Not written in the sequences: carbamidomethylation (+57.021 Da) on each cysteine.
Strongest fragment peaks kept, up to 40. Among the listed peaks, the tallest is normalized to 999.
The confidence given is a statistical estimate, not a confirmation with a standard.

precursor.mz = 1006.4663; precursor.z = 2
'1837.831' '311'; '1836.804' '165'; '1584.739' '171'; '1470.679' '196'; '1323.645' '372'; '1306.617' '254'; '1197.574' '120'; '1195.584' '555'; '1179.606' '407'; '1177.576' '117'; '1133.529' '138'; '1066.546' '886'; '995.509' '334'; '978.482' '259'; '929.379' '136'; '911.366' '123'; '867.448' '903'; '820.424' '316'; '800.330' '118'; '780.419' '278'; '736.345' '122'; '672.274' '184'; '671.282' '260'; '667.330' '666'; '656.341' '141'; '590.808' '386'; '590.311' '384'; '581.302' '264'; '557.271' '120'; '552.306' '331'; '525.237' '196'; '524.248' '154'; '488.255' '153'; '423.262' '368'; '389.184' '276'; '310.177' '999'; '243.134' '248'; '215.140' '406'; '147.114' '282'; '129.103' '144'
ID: ELANNM(+15.99)QEAQSIDEIYK, confident
Modified residues: oxidation on M6; Chemical formula: C84H134N22O33S; Theoretical neutral mass: 2010.9204 Da; Share of listed intensity explained: 72%; From protein: COP9 signalosome complex subunit 5 (COPS5, Q92905); Location: 14-30; Species: Homo sapiens; Order not fixed by the main ion series: E1-L2, A3-N4
Peaks accounted for: 129.10 -> y1-18, 147.11 -> y1, 215.14 -> a2, 243.13 -> b2, 310.18 -> y2, 423.26 -> y3, 524.25 -> b5-18, 525.24 -> b5-17, 552.31 -> y4, 667.33 -> y5, 671.28 -> b6-18, 672.27 -> b6-17, 780.42 -> y6, 800.33 -> b7-17, 867.45 -> y7, 929.38 -> b8-17, 978.48 -> y8-17, 995.51 -> y8, 1066.55 -> y9, 1177.58 -> y10-18, 1195.58 -> y10, 1306.62 -> y11-17, 1323.65 -> y11, 1470.68 -> y12, 1584.74 -> y13

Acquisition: The specimen is from Homo sapiens. These are HCD spectra.